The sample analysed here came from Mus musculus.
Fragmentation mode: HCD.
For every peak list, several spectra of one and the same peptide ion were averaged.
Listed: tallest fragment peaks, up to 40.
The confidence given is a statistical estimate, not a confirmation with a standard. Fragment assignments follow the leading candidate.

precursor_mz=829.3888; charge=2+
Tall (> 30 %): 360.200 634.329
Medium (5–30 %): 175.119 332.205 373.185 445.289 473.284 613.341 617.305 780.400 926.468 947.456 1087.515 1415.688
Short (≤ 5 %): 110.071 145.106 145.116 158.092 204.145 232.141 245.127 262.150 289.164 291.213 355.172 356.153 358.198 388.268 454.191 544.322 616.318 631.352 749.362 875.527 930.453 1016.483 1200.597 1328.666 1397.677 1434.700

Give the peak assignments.
y1 +R = 175.119, y2 +S = 262.150, y5 +PFQ = 634.329, y6 +D = 749.362, y8 +PT = 947.456, b1 +(itraq4)-S = 232.141, b2 +G = 289.164, b3 +A = 360.200, b4 +L = 473.284, b5 +A = 544.322, y1-NH3 = 158.092, y2-NH3 = 245.127, y3-NH3 = 373.185, y5-H2O = 616.318, y5-NH3 = 617.305, y9-H3PO4 = 1016.483, y10-H3PO4 = 1087.515, y11-H3PO4 = 1200.597, y13-H3PO4 = 1328.666, b6-H3PO4 = 613.341, b9-H3PO4 = 926.468, a1 = 204.145, a3 = 332.205, a4 = 445.289, prec-H3PO4++ = 780.400, whole tag = 145.106

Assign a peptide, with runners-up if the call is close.
(itraq4)-SGALAS(ph)PTDPFQSR (secure, 98%)

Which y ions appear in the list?
y1, y2, y5, y6 and y8.

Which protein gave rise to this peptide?
E3 ubiquitin-protein ligase TRIM47 (Trim47, Q8C0E3), residues 586 to 599.

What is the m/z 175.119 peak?
The peak at m/z 175.119 is assigned to y1, which represents the last residue (R), charge 1+.

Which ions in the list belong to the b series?
b1, b2, b3, b4 and b5.